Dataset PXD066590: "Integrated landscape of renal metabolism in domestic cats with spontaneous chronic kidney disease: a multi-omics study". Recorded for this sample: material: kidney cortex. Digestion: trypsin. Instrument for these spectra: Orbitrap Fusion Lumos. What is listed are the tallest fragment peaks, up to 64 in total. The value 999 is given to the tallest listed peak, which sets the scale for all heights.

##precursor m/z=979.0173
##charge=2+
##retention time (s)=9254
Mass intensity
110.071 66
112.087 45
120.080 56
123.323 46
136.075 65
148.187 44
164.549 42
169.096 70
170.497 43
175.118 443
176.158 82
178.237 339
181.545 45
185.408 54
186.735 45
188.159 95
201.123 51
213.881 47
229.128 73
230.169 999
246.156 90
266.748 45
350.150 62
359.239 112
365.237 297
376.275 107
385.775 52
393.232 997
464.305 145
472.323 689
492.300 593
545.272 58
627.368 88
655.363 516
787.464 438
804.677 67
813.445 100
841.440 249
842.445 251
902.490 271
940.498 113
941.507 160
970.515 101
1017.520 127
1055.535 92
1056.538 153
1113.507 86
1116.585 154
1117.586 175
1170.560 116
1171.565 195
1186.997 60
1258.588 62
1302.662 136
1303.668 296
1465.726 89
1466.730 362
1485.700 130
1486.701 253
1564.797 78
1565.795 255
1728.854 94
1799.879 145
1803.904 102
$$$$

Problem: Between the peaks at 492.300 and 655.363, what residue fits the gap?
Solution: Observed 163.063, residue mass 163.063, matched to tyrosine (Y).

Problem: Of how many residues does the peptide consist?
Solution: Number of residues: 14.

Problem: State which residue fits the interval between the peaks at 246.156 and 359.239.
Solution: Difference 113.083, in line with leucine or isoleucine (L/I) (residue mass 113.084).

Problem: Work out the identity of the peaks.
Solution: y1 +R (175.118), y2 +A (246.156), y3 +I (359.239), y4 +I (472.323), y7 +SLD (787.464), y8 +D (902.490), y9 +D (1017.520), y10 +V (1116.585), y11 +W (1302.662), y12 +Y (1465.726), y13 +V (1564.797), b1 +[TMT6plex]-Y (393.232), b2 +V (492.300), b3 +Y (655.363), b4 +W (841.440), b6 +VD (1055.535), b7 +D (1170.560), b10 +SLD (1485.700), y2-NH3 (229.128), a1 (365.237), a2 (464.305), a3 (627.368), a4 (813.445), int SL (201.123), int YW (350.150), imm R-NH3 (112.087), imm Y (136.075), whole tag (230.169), b4 isotope (842.445), y10 isotope (1117.586)

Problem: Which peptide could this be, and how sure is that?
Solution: [TMT6plex]-YVYWVDDSLDIIAR
Estimated confidence: firm, 99%

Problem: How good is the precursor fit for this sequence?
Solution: The error is +0.2 ppm, given a calculated m/z of 979.0171.

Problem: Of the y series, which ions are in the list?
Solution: y1, y2, y3, y4, y7, y8, y9, y10, y11, y12 and y13.

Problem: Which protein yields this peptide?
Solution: EGF-like domain-containing protein (LRP2, A0ABI8A380), residues 2248 to 2261.